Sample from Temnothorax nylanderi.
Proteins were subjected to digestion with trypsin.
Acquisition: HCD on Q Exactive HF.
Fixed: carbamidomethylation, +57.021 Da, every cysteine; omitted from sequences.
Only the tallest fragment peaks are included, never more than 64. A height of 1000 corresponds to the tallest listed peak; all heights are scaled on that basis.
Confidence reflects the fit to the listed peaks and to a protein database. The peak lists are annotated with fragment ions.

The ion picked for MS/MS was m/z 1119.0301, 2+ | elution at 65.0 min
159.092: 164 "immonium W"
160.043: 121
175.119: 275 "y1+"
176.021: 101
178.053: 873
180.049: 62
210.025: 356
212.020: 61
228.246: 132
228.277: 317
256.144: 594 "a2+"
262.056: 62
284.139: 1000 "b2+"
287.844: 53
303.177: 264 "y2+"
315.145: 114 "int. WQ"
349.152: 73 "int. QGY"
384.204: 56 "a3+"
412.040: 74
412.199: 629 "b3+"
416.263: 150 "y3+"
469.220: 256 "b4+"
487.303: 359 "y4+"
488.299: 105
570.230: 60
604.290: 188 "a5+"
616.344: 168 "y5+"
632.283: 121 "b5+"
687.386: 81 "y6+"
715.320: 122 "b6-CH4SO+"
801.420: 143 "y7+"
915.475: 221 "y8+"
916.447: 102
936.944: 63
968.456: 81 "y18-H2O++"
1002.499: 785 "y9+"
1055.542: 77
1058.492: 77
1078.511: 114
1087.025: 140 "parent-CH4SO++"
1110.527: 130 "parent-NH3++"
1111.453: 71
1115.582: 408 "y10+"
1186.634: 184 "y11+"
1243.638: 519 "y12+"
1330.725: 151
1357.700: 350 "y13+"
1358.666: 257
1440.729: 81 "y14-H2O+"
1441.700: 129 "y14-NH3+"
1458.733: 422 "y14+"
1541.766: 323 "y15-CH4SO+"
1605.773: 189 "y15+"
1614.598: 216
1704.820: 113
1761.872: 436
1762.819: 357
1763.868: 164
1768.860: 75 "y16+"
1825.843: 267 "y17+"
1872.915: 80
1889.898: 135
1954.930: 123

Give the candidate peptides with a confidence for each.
{"PWQGYM[Oxidation]TNGAISNNAEAIQR": 0.99}

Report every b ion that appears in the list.
b2, b3, b4 and b5.

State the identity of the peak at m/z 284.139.
m/z 284.139 is identified as b2+, representing the first 2 residues (PW), charge 1+.